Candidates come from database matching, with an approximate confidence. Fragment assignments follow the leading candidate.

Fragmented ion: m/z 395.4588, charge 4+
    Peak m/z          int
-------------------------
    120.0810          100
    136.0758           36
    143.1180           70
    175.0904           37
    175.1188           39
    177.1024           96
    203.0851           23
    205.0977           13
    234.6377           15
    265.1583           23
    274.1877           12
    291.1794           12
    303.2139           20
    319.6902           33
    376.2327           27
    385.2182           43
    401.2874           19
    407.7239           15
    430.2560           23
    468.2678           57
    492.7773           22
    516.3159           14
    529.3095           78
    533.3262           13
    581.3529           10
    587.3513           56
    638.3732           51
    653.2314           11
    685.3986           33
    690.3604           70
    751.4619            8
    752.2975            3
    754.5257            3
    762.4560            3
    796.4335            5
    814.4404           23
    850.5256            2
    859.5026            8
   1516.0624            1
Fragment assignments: imm(Y) 136.0758, y1 175.1188, y4(2+) 234.6377, y2 274.1877, y5(2+) 291.1794, y6(2+) 319.6902, y7(2+) 376.2327, y4 468.2678, y5 581.3529, y6 638.3732, y7 751.4619, y8 850.5256
Sequence: NQDHYAVLGLGHVR (confidence 0.99)
PTMs: none
Calculated mass: 1577.8063 Da
Share of listed intensity explained: 27%
Cleavages seen: 7 of 13
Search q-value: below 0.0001
Organism: Mus musculus
Residues the ladder does not order: N1-A6, G11-H12

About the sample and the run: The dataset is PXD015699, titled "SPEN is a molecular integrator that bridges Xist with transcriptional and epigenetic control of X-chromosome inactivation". Sample from Mus musculus. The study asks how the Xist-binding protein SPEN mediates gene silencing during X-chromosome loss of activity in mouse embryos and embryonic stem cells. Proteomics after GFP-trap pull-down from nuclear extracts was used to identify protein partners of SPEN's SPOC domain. Protein digestion was performed with trypsin. Instrument: Q Exactive HF-X (fragmentation by HCD).